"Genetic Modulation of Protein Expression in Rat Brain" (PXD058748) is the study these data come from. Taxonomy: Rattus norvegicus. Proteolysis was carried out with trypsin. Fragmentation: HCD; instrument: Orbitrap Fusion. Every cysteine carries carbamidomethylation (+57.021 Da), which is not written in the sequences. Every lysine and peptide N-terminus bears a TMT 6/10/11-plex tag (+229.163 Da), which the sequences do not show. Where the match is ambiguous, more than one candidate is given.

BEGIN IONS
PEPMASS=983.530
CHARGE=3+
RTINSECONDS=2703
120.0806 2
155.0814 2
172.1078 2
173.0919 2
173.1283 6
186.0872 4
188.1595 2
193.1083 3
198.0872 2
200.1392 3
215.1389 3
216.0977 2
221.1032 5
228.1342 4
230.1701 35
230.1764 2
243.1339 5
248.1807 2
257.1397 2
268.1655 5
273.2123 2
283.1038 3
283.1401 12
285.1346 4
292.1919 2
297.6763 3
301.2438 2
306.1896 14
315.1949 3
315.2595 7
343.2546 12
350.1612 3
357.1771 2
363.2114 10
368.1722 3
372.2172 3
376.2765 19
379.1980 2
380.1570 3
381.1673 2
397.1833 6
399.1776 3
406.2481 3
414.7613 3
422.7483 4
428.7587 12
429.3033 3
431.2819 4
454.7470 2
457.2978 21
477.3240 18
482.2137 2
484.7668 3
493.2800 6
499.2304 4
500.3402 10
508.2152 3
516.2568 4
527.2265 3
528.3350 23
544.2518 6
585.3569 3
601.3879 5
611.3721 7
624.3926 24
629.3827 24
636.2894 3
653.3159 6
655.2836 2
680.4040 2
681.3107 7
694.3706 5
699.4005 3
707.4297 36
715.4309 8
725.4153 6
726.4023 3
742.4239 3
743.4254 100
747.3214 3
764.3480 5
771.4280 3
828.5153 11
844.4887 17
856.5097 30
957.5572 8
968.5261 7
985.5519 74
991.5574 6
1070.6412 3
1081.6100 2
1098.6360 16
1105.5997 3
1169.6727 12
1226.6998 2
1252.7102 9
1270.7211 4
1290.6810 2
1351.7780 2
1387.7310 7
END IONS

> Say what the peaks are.
120.0806,immonium F
155.0814,PG internal
173.0919,AT internal
186.0872,NA internal
198.0872,TN-H2O internal
200.1392,NI-CO internal
215.1389,IE-CO internal
216.0977,TN internal
228.1342,NI internal
230.1701,whole tag
243.1339,IE internal
257.1397,FH-CO internal
283.1401,QPG internal
285.1346,FH internal
315.2595,a1
343.2546,b1
357.1771,NIE internal
376.2765,y1
397.1833,PGQN internal
399.1776,NFH internal
422.7483,y5-CH4SO²⁺
429.3033,a2
454.7470,y5²⁺
457.2978,b2
477.3240,y2
500.3402,a3
528.3350,b3
544.2518,PGQNF internal
601.3879,a4
611.3721,b4-H2O
624.3926,y3
629.3827,b4
681.3107,PGQNFH internal
707.4297,y4-CH4SO
715.4309,a5
725.4153,b5-H2O
726.4023,b5-NH3
743.4254,b5
771.4280,y4
828.5153,a6
844.4887,y5-CH4SO
856.5097,b6
957.5572,a7
968.5261,b7-NH3
985.5519,b7
991.5574,y6-CH4SO
1070.6412,a8
1081.6100,b8-NH3
1098.6360,b8
1105.5997,y7-CH4SO
1169.6727,b9
1252.7102,b10-H2O
1270.7211,b10
1290.6810,y9-CH4SO
1351.7780,b11-H2O
1387.7310,y10-CH4SO

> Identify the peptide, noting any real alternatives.
LNATNIELATVQPGQNFHM(+15.99)FTK - 99%